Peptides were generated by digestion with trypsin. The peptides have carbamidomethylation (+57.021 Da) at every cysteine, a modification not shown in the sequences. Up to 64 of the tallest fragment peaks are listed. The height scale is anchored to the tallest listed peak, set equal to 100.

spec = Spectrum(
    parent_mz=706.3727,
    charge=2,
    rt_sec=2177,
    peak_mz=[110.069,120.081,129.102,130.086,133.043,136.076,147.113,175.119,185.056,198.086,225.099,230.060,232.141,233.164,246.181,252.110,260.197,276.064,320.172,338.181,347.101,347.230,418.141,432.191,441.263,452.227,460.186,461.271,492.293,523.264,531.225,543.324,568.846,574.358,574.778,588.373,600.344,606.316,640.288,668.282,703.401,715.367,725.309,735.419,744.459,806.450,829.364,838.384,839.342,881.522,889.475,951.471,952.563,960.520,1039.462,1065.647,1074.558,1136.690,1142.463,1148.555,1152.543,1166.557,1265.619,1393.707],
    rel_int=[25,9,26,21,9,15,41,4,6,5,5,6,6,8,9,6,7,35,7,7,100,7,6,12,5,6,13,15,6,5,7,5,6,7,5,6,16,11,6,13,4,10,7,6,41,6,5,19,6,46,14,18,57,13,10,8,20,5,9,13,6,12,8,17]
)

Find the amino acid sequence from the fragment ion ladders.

Neutral mass 1410.731 Da (precursor m/z 706.3727, 2+).

y ladder from the C-terminus, baseline water + proton = 19.018:
y1 147.113: +128.095 = K
y2 246.181: +99.068 = V
y3 347.230: +101.049 = T
y4 461.271: +114.041 = N
y5 574.358: +113.087 = L/I
y7 744.459: +170.101 = perhaps A + V, or G + L/I (order unknown)
y8 881.522: +137.063 = H
y9 952.563: +71.041 = A
y10 1065.647: +113.084 = L/I
y11 1136.690: +71.043 = A
From the last y ion up to MH+: 275.05 = perhaps C(+57.02) + D (order unknown)

b-ion ladder, read starting at the N-terminus, from a single proton (1.007):
b2 276.064: +275.057 = perhaps C(+57.02) + D (order unknown)
b3 347.101: +71.037 = A
b4 460.186: +113.085 = L/I
b5 531.225: +71.039 = A
b6 668.282: +137.057 = H
b7 725.309: +57.027 = G
b8 838.384: +113.075 = L/I
b9 951.471: +113.087 = L/I
b11 1166.557: +215.086 = perhaps N + T, or Q + S (order unknown)
b12 1265.619: +99.062 = V
The last b ion falls 128.11 short of MH+ minus water, which corresponds to K

From these steps alone: [275.057 Da]ALAHGLLNTVK. L stands for leucine or isoleucine, which have the same mass.

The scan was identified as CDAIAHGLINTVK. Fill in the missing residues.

C[Carbamidomethyl]D accounts for the 275.057 gap (calc. 275.058).
Peptide mass: 1410.729 Da (calculated).

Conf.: confident, 99%
Matched peaks: 147.113: y(1), 246.181: y(2), 347.230: y(3), 461.271: y(4), 574.358: y(5), 744.459: y(7), 881.522: y(8), 441.263: y(8)++, 952.563: y(9), 1065.647: y(10), 1136.690: y(11), 568.846: y(11)++, 276.064: b(2), 347.101: b(3), 460.186: b(4), 531.225: b(5), 668.282: b(6), 725.309: b(7), 838.384: b(8), 951.471: b(9), 1166.557: b(11), 1265.619: b(12), 129.102: y(1)-H2O, 130.086: y(1)-NH3, 1148.555: b(11)-H2O, 574.778: b(11)-H2O++, 133.043: a(1), 432.191: a(4), 640.288: a(6), 110.069: imm. H
Probable co-eluting peptide: ISHNAWDTNLIK (2+), giving 260.197: y(2), 338.181: b(3), 452.227: b(4), 523.264: b(5), 588.373: y(5), 703.401: y(6), 889.475: y(7), 960.520: y(8), 1039.462: b(9), 1074.558: y(9), 1152.543: b(10)